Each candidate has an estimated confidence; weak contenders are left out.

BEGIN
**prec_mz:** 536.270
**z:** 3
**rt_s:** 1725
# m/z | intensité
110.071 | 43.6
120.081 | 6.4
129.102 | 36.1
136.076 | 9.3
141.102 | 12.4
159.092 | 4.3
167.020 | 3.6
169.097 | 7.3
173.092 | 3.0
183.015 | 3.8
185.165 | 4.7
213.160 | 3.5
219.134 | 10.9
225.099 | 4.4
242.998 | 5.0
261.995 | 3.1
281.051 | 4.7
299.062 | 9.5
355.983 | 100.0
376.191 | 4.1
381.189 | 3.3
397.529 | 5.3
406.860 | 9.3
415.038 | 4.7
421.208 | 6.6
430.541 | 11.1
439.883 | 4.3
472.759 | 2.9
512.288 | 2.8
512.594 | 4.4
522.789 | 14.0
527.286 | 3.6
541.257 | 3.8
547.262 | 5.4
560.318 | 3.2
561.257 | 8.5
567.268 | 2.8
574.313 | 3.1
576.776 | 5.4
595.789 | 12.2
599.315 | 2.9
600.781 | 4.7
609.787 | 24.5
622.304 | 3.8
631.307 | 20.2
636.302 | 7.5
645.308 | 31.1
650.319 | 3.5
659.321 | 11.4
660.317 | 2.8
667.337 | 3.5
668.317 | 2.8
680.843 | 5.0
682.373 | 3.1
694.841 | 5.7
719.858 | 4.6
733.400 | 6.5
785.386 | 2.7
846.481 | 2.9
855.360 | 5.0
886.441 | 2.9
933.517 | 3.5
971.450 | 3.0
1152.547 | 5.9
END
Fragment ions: {"219.134": "y2", "512.288": "y5", "599.315": "y6", "785.386": "y7", "886.441": "y8", "719.858": "y13 2+", "512.594": "y14 3+", "169.097": "b2", "1152.547": "b11", "576.776": "b11 2+", "645.308": "b12 2+", "694.841": "b13 2+", "574.313": "b6-H2O", "636.302": "b12-H2O 2+", "141.102": "a2", "381.189": "int SGHV", "110.071": "imm H", "159.092": "imm W"}
Top candidate: APGTKHETWSGHVIS (confidence 0.99)
Modified residues: none; Formula: C71H107N21O22; Calculated monoisotopic mass: 1605.7900 Da; Backbone bonds with an ion: 9 of 14; Protein match: Calcium-regulated heat-stable protein 1 (CARHSP1, Q9Y2V2); Organism: Homo sapiens; Measured neutral mass: 1605.788 Da

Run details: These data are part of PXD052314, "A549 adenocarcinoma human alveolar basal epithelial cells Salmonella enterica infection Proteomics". Organisms in this study: Escherichia coli and Homo sapiens. Experimental condition: strain: A549; material: cells. The peptides under study were measured in the absence of a protease digestion step. Spectra were acquired by HCD fragmentation; the instrument was Orbitrap Exploris 480.